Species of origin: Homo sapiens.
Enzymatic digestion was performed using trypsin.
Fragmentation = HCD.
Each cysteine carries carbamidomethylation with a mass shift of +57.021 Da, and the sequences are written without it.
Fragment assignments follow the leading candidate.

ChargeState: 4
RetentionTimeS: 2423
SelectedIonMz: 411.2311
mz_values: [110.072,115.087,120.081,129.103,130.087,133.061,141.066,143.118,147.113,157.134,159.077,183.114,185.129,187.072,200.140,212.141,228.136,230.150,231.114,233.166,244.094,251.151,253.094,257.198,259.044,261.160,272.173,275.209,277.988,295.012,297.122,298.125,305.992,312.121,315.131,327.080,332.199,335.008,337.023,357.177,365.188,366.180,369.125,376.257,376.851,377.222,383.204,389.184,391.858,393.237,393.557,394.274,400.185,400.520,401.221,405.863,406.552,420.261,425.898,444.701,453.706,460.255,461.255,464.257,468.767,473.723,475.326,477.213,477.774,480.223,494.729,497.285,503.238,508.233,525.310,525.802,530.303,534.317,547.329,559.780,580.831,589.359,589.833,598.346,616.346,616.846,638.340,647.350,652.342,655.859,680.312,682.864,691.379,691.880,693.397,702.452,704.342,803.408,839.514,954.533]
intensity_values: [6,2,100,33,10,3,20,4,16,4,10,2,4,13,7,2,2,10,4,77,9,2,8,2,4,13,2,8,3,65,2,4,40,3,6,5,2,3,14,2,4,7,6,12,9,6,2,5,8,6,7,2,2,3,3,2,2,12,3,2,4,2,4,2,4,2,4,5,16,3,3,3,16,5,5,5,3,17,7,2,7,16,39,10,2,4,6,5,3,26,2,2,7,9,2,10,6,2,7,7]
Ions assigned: 147.113 [y1 +K], 275.209 [y2 +K], 376.257 [y3 +T], 475.326 [y4 +V], 702.452 [y6 +LN], 839.514 [y7 +H], 420.261 [y7^2], 954.533 [y8 +D], 477.774 [y8^2], 534.317 [y9^2 +L], 598.346 [y10^2 +Q], 655.859 [y11^2 +D], 691.379 [y12^2 +A], 461.255 [y12^3], 261.160 [b2 +FI], 332.199 [b3 +A], 129.103 [y1-H2O], 130.087 [y1-NH3], 257.198 [y2-H2O], 468.767 [y8-H2O^2], 525.310 [y9-H2O^2], 525.802 [y9-NH3^2], 589.833 [y10-NH3^2], 647.350 [y11-NH3^2], 682.864 [y12-NH3^2], 233.166 [a2], 157.134 [internal-IA-CO], 159.077 [internal-AD-CO], 185.129 [internal-IA], 187.072 [internal-AD], 200.140 [internal-LN-CO], 212.141 [internal-TK-H2O], 228.136 [internal-LN], 230.150 [internal-TK], 244.094 [internal-DQ], 251.151 [internal-HL], 253.094 [internal-DH], 315.131 [internal-ADQ], 357.177 [internal-DQL], 366.180 [internal-LDH], 480.223 [internal-DHLN], 110.072 [immonium H], 120.081 [immonium F], 691.880 [y12^2 iso1]
Ranking: {"FIADQLDHLNVTKK": "99%"}
PTMs: none
Monoisotopic mass: 1640.8886 Da
Explained intensity: 61%
Protein match: Large ribosomal subunit protein mL63 (MRPL57, Q9BQC6)
Species: Homo sapiens